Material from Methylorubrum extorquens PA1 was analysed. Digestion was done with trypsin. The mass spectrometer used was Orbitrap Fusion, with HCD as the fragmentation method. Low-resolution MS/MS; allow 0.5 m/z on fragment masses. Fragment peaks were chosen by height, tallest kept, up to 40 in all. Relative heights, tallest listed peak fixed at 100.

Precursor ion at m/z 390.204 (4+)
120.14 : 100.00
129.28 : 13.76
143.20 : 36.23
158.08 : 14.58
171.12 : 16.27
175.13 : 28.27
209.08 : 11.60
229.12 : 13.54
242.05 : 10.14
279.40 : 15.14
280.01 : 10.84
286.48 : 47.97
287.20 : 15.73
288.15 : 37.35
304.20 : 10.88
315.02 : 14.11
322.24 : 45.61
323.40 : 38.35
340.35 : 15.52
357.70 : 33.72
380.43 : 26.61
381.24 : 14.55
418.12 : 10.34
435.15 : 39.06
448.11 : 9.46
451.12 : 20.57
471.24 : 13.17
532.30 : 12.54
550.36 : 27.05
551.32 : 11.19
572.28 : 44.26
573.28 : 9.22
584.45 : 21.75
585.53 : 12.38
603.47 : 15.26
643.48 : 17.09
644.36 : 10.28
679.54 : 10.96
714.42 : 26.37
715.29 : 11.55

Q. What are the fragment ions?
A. y1 +R 175.13, y2 +E 304.20, y3 +M 435.15, y4 +H 572.28, y5 +A 643.48, y5^2 322.24, y6 +A 714.42, y13^3 471.24, b4 532.30, b5 +A 603.47, y1-NH3 158.08, y3-NH3 418.12, imm. F 120.14, y4 iso1 573.28, y6 iso1 715.29

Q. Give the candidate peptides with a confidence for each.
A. FLRDAAGIAAHMER (99%)

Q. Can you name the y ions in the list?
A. y1, y2, y3, y4, y5, y6 and y13.

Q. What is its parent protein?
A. Aminotransferase class I/II-fold pyridoxal phosphate-dependent enzyme (KEC54_03685, A0AAX3WJD6), residues 300 to 313; the same sequence is also encoded elsewhere (other genes: 1).

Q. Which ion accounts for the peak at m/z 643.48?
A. m/z 643.48 represents y5, namely the last 5 residues (AHMER), charge 1+.